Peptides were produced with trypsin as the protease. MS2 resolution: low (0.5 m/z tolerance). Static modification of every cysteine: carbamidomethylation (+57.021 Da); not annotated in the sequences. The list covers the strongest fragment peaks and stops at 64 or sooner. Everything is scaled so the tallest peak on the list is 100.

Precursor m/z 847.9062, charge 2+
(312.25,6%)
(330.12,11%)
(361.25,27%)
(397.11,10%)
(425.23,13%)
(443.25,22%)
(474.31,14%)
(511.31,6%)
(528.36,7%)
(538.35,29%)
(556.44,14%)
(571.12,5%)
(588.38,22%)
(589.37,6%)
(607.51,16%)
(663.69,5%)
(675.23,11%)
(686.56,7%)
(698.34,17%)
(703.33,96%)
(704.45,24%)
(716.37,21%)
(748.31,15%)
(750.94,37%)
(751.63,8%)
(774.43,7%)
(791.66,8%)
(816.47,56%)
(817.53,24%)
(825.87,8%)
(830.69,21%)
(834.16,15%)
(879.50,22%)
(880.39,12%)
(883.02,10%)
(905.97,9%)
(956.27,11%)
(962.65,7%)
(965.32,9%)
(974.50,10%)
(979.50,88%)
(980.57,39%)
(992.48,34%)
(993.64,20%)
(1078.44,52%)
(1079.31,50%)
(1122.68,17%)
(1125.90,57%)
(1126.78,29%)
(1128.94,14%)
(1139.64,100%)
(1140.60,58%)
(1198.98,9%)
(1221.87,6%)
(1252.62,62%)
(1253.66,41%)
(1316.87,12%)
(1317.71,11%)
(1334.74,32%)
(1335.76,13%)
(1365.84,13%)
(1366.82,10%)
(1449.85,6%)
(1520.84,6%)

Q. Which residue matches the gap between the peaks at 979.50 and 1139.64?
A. gap=160.14; residue=cysteine (C) with carbamidomethylation; residue mass=160.03

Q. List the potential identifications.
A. EAEILCYIDNIDAR
ID confidence: 0.99

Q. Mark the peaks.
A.
- 1139.64: y9
- 703.33: y6
- 979.50: y8
- 1252.62: y10
- 1140.60: y9 13C
- 816.47: y7
- 1253.66: y10 13C
- 980.57: y8 13C
- 992.48: b8
- 1334.74: b11
- 538.35: b5-H2O
- 361.25: y3
- 817.53: y7 13C
- 704.45: y6 13C
- 443.25: b4
- 879.50: b7
- 588.38: y5
- 716.37: b6
- 993.64: b8 13C
- 698.34: b6-H2O
- 556.44: b5
- 474.31: y4
- 1335.76: b11 13C
- 1365.84: y11
- 425.23: b4-H2O
- 880.39: b7 13C
- 330.12: b3
- 974.50: b8-H2O
- 1366.82: y11 13C
- 774.43: y13-H2O 2+
- 528.36: a5
- 312.25: b3-H2O
- 589.37: y5 13C
- 1449.85: b12
- 1520.84: b13

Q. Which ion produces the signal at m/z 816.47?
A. Peak m/z 816.47 -> y7: the last 7 residues (IDNIDAR), charge 1+.

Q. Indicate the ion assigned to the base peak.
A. The ion y9 accounts for m/z 1139.64: the last 9 residues (CYIDNIDAR), charge 1+.

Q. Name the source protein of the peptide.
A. Cmp binding factor 1 (NWMN_1734, A0A0H3KHB0), residues 265 to 278.